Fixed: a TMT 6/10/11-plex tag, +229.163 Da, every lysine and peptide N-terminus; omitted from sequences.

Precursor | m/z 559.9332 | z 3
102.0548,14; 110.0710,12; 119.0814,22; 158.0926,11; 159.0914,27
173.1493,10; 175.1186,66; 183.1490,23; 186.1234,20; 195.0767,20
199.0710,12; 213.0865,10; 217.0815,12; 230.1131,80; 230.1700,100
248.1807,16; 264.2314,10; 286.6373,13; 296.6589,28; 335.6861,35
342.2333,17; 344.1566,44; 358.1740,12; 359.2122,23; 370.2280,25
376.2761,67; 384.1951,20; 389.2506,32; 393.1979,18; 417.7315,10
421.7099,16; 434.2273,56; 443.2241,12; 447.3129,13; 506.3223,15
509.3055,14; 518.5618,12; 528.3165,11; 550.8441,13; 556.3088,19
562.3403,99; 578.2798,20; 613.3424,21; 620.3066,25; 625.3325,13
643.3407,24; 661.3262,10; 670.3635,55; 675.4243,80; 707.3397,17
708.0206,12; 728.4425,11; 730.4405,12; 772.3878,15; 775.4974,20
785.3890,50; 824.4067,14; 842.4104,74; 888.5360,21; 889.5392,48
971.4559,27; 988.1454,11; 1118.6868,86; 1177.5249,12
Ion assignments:
- y1+ +R, 175.1186
- y3+ +TI, 389.2506
- y5+ +SH, 613.3424
- y6+ +G, 670.3635
- y6++, 335.6861
- y7+ +N[Deamidated], 785.3890
- y7++, 393.1979
- y8+ +G, 842.4104
- y8++, 421.7099
- y9+ +E, 971.4559
- b2+ +GM[Oxidation], 434.2273
- b3+ +W, 620.3066
- b4+ +S, 707.3397
- y1-NH3+, 158.0926
- y3-H2O++, 186.1234
- y7-H2O++, 384.1951
- y8-H2O+, 824.4067
- b2-CH4SO+, 370.2280
- b3-CH4SO+, 556.3088
- b4-CH4SO+, 643.3407
- b5-CH4SO+, 772.3878
- E immonium, 102.0548
- H immonium, 110.0710
- W immonium, 159.0914
- tag ion, 230.1700
Candidate: GM[Oxidation]WSEGN[Deamidated]GSHTIR
Estimated confidence: confident
Modifications: oxidation on M2 and deamidation on N7
Intensity explained: 45%
Bonds covered: 9 of 12
Precursor neutral mass: 1676.778 Da
Residues the ladder does not order: G1-M2, S9-H10, T11-I12

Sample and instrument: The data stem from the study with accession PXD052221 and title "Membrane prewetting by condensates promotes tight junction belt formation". The sample was prepared from Canis lupus familiaris. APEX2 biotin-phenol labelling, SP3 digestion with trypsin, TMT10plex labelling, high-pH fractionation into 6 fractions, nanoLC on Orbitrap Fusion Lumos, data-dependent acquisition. The sample: strain: MDCK-II. The protein sample was treated with trypsin for digestion. Measured on Orbitrap Fusion Lumos.